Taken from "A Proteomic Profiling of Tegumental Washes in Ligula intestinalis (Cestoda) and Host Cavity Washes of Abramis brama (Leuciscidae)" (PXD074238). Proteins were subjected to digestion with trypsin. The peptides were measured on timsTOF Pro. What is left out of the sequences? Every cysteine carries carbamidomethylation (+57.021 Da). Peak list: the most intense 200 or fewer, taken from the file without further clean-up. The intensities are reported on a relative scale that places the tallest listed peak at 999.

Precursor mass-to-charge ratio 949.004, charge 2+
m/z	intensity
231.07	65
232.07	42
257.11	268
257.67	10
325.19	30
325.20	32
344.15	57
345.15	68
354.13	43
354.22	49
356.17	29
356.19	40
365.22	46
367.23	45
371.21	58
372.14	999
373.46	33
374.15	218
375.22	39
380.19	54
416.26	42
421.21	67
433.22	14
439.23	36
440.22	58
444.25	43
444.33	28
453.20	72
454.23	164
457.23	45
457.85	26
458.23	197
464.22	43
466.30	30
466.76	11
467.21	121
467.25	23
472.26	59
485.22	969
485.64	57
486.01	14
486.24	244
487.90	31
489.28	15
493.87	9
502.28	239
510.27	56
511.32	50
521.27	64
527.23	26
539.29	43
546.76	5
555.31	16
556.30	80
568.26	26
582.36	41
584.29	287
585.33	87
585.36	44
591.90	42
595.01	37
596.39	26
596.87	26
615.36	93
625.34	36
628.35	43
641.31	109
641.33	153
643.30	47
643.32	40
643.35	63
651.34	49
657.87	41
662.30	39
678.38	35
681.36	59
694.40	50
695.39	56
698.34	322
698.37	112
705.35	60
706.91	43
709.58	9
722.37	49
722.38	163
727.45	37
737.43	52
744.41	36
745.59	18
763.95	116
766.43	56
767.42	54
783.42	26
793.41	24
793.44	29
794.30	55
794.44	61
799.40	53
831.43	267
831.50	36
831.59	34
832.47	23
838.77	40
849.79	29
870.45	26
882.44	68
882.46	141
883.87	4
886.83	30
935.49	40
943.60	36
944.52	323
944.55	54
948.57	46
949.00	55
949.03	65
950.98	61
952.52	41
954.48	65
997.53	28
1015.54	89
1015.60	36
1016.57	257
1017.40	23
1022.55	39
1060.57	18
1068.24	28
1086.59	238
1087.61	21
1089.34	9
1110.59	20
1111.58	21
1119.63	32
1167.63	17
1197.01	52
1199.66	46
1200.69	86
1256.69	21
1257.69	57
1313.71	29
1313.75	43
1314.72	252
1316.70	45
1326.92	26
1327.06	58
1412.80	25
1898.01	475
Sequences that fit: {"(+27.99)-IDDLVGGLAALSELHAFK": 0.90}
Mods: formylation on the N-terminus
Elemental formula: C86H137N21O27
Backbone bonds with an ion: 14 of 17
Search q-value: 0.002
Observed mass: 1895.993 Da
What each peak is:
* 257.11 = b2+
* 344.15 = a3+
* 354.13 = b3-H2O+
* 365.22 = y3+
* 372.14 = b3+
* 380.19 = internal-ELH
* 457.23 = a4+
* 467.21 = b4-H2O+
* 485.22 = b4+
* 502.28 = y4+
* 556.30 = a5+
* 584.29 = b5+
* 615.36 = y5+
* 641.31 = b6+
* 698.34 = b7+
* 706.91 = y14++
* 744.41 = y6+
* 793.41 = b8-H2O+
* 831.43 = y7+
* 882.46 = b9+
* 935.49 = b10-H2O+
* 944.52 = y8+
* 949.00 = precursor++
* 1086.59 = y10+
* 1199.66 = y11+
* 1256.69 = y12+
* 1313.71 = y13+
* 1412.80 = y14+